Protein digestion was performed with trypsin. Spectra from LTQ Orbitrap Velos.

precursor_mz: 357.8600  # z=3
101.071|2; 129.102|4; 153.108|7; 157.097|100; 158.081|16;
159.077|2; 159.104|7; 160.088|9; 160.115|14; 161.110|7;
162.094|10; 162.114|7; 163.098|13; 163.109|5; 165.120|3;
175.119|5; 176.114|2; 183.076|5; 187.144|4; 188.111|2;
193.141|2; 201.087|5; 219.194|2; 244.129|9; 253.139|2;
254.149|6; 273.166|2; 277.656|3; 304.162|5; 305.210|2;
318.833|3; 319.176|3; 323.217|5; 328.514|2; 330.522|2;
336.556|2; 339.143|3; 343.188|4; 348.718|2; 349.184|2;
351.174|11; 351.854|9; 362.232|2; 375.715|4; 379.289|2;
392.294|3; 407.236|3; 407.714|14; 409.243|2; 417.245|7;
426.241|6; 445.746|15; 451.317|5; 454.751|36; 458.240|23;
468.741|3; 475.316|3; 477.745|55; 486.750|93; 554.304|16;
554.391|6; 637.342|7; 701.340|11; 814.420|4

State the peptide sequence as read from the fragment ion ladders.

For the precursor at m/z 357.8600 in charge state 3+, the neutral mass is 1070.558 Da.

The y-ion series, read from the C-terminus, with a start of 19.018 (water plus a proton):
y1 175.119: +156.101 = R
y2 304.162: +129.043 = E
y3 417.245: +113.083 = L/I
y4 554.304: +137.059 = H
y5 701.340: +147.036 = M(+15.99)
y6 814.420: +113.080 = L/I
How far from the last y ion to MH+? 257.15 = maybe R + T; order not shown

What the steps support is {257.15}LM[Oxidation]HLER; they leave the rest open. Mass does not tell L from I, so L stands for either.

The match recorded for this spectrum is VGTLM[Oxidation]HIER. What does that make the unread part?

Gap 257.15 -> VGT (257.138)
The whole peptide comes to 1070.554 Da, against 1070.558 measured.

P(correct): 0.99
Ion assignments: 157.097 (b2) | 486.750 (y8^2) | 477.745 (y8-H2O^2) | 454.751 (y8-CH4SO^2) | 458.240 (y7^2) | 554.304 (y4) | 407.714 (y6^2) | 701.340 (y5) | 351.174 (y5^2) | 351.854 (precursor-H2O^3) | 417.245 (y3) | 637.342 (y5-CH4SO) | 426.241 (y7-CH4SO^2) | 304.162 (y2) | 175.119 (y1) | 375.715 (y6-CH4SO^2) | 814.420 (y6) | 129.102 (a2) | 277.656 (y4^2) | 319.176 (y5-CH4SO^2) | 159.077 (GT internal)